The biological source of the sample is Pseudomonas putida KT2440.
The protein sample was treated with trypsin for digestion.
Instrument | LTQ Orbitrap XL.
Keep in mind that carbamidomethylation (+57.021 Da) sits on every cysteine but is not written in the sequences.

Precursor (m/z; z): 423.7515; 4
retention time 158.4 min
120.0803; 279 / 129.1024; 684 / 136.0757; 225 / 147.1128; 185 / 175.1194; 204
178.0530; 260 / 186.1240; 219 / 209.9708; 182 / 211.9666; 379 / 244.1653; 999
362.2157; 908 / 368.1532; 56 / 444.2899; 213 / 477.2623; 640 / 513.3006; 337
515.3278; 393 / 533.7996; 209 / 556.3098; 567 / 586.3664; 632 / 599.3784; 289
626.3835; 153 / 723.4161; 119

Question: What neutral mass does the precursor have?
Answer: Multiplying (m/z − 1.00728) by 4 gives a neutral mass of 1690.977 Da.

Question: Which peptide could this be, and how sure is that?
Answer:
1. GKIVDLLTEHAAAVVR, near certain

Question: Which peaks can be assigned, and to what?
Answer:
175.1194: y1+
186.1240: b2+
362.2157: y7++
368.1532: int(TEH)
444.2899: y4+
477.2623: y9++
513.3006: b5+
515.3278: y5+
533.7996: y10++
586.3664: y6+
626.3835: b6+
723.4161: y7+